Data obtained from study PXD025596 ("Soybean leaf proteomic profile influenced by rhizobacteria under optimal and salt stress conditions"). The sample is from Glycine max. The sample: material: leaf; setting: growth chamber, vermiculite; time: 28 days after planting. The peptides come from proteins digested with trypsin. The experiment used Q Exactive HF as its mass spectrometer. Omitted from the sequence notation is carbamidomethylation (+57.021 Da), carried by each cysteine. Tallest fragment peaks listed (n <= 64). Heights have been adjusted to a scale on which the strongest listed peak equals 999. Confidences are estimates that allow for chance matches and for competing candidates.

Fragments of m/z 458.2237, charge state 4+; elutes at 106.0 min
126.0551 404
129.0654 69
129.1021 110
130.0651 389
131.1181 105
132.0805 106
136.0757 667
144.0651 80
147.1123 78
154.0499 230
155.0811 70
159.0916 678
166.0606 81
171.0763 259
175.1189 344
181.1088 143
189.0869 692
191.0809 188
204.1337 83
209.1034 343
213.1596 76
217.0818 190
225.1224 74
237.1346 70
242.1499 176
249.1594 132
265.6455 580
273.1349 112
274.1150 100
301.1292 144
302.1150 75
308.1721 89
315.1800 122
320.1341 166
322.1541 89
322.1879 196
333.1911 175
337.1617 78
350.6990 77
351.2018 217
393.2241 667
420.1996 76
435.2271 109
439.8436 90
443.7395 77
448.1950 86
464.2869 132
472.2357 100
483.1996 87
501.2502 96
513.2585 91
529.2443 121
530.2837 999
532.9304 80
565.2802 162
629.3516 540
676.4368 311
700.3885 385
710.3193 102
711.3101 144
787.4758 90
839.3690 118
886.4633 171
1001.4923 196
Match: SEQAHYLDWAVHAFR [high]
Theoretical neutral mass: 1828.8645 Da; Precursor mass error: +0.6 ppm; Share of listed intensity explained: 63%; Residues the ladder does not order: S1-E2, Q3-A4, H5-L7
Peak labels: 136.0757 (imm Y); 159.0916 (imm W); 175.1189 (y1); 181.1088 (internal AH-CO); 189.0869 (a2); 209.1034 (internal AH); 217.0818 (b2); 237.1346 (internal VH); 265.6455 (y4++); 273.1349 (internal HY-CO); 301.1292 (internal HY); 302.1150 (internal DW); 308.1721 (internal AVH); 315.1800 (y5++); 322.1879 (y2); 337.1617 (internal QAH); 350.6990 (y6++); 393.2241 (y3); 435.2271 (y7-NH3++); 443.7395 (y7++); 472.2357 (y11+++); 501.2502 (y8++); 513.2585 (y4-NH3); 529.2443 (internal HYLD); 530.2837 (y4); 629.3516 (y5); 700.3885 (y6); 710.3193 (b12-H2O++); 886.4633 (y7); 1001.4923 (y8)